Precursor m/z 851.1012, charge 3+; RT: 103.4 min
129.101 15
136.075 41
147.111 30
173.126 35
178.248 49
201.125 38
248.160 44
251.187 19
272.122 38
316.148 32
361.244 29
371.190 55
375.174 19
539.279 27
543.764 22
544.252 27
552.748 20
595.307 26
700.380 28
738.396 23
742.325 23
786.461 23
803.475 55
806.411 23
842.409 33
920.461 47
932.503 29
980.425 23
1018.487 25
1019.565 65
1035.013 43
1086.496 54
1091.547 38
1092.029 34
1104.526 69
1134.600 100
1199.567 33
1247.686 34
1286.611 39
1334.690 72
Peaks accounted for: 147.111 [y1 +K], 248.160 [y2 +T], 361.244 [y3 +L], 803.475 [y7], 1019.565 [y9 +SE], 1134.600 [y10 +D], 1247.686 [y11 +L], 1334.690 [y12 +S], 1104.526 [b10], 552.748 [b10++], 129.101 [y1-H2O], 786.461 [y7-NH3], 1086.496 [b10-H2O], 543.764 [b10-H2O++], 544.252 [b10-NH3++], 1199.567 [b11-H2O], 1286.611 [b12-H2O], 173.126 [internal SI-CO], 201.125 [internal SI], 316.148 [internal SLD], 136.075 [immonium Y]
Top candidate: YGELVHGFNSISLDSESELLLTK
Assignment confidence: 90%
Could also be: none close
Modifications: none
Elemental formula: C114H179N27O39
Monoisotopic mass: 2550.2853 Da
Precursor error: -1.4 ppm
Intensity explained: 59%
Backbone bonds with an ion: 9 of 22
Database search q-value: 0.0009
Order not shown by the fragments: Y1-S10, S15-E16, S17-L20

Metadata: Experimental condition: organism: Saccharomyces cerevisiae. The enzyme used for digestion was trypsin. The peptide ions were fragmented by HCD.